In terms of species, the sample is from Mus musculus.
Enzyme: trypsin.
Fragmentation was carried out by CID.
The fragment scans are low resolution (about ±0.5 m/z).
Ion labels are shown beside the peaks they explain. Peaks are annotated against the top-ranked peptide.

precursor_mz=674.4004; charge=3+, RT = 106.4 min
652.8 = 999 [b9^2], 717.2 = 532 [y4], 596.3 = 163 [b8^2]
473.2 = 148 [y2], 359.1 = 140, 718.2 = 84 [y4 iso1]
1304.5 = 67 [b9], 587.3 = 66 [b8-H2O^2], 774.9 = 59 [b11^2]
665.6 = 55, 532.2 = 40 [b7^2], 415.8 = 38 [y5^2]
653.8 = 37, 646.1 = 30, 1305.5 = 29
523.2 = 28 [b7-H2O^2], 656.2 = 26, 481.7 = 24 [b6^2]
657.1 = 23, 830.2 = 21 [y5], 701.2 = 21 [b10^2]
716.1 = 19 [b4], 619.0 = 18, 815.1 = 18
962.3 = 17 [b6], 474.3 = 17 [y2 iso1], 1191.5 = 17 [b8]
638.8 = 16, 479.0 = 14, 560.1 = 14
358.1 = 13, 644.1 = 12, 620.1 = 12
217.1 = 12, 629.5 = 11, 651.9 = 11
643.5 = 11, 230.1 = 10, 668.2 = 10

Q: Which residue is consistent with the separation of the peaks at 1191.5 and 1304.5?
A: The step is 113.0; leucine or isoleucine (L/I) has residue mass 113.1 and matches it.

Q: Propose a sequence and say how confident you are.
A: (tmt)-ELFPVFTQLPFPK(tmt)
Posterior probability: 99%

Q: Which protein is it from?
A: Bombesin receptor-activated protein C6orf89 homolog (Q99KU6), residues 245 to 257 (not unique: other genes encoding it, 1).

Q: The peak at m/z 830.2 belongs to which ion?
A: That peak, m/z 830.2, is y5: the last 5 residues (LPFPK), charge 1+.

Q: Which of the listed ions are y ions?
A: y2, y4 and y5.